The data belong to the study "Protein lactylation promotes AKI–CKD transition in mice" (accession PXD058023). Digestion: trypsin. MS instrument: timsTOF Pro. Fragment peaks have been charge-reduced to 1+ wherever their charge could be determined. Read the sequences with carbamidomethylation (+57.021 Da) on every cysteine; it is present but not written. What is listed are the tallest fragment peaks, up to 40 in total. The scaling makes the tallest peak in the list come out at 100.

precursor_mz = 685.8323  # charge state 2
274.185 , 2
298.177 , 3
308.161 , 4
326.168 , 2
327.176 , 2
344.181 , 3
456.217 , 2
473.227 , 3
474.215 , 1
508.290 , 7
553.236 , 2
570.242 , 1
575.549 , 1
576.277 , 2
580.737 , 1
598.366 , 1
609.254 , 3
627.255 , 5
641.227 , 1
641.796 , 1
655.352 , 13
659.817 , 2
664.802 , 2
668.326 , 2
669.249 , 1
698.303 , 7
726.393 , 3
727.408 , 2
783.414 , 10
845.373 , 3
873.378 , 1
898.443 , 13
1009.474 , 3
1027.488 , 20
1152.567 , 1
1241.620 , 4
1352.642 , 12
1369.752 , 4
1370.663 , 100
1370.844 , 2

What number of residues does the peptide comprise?
11 residues long.

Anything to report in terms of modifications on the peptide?
Yes (hydroxyisobutyrylation on K2).

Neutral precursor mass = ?
1369.650 Da, i.e. (m/z − 1.00728) × 2.

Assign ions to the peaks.
y2 +VR = 274.185, y4 +SF = 508.290, y5 +F = 655.352, y6 +A = 726.393, y7 +G = 783.414, y8 +D = 898.443, y9 +E = 1027.488, y10 +K(hib) = 1241.620, b2 +EK(hib) = 344.181, b3 +E = 473.227, y9-H2O = 1009.474, b2-H2O = 326.168, b4-H2O = 570.242, b5-H2O = 627.255, b6-H2O = 698.303, b7-H2O = 845.373, prec = 1370.663

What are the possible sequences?
EK(hib)EDGAFSFVR
Reliability: 90%

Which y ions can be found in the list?
y2, y4, y5, y6, y7, y8, y9 and y10.